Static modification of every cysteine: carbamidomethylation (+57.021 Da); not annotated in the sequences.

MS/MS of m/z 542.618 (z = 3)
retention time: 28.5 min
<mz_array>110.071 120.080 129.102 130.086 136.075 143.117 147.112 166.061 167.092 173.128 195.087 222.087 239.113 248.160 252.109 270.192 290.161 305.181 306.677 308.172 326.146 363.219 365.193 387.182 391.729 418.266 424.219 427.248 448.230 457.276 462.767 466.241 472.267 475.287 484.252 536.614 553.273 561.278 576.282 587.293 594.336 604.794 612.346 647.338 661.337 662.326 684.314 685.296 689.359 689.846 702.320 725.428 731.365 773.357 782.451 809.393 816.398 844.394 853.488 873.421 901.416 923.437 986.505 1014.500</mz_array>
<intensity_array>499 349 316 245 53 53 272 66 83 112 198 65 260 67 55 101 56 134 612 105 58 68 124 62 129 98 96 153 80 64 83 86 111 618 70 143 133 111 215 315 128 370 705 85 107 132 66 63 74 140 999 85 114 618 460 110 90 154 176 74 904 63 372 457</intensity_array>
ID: RLW(ox)DDAAGIHGLGTK - 0.90
Modifications: oxidation on W3
Elemental formula: C71H112N22O22
Share of listed intensity explained: 83%
Bond coverage: 13 of 14
Identified fragments:
147.112	y1
248.160	y2
305.181	y3
418.266	y4
475.287	y5
612.346	y6
306.677	y6^2+
725.428	y7
363.219	y7^2+
782.451	y8
391.729	y8^2+
853.488	y9
427.248	y9^2+
462.767	y10^2+
270.192	b2
472.267	b3
587.293	b4
702.320	b5
773.357	b6
387.182	b6^2+
844.394	b7
901.416	b8
1014.500	b9
576.282	b10^2+
604.794	b11^2+
661.337	b12^2+
689.846	b13^2+
129.102	y1-H2O
130.086	y1-NH3
457.276	y5-H2O
594.336	y6-H2O
684.314	b5-H2O
685.296	b5-NH3
731.365	b14-H2O^2+
816.398	a7
873.421	a8
986.505	a9
536.614	parent-H2O^3+
167.092	internal HG-CO
195.087	internal HG
308.172	internal GIH
365.193	internal GIHG
110.071	Imm-H

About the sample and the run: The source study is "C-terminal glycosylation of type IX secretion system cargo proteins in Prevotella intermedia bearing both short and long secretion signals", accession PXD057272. The sample is from Prevotella intermedia ATCC 25611 = DSM 20706. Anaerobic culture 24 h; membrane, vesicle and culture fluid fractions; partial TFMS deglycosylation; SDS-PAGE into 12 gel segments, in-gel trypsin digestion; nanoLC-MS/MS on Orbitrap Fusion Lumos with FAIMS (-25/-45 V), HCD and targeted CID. Sample conditions: strain: ATCC 25611; medium: brain-heart infusion and tryptic soy broth with hemin, vitamin K and cysteine; time: 24 h growth. Digestion of the proteins employed trypsin. Data were collected on Orbitrap Fusion Lumos.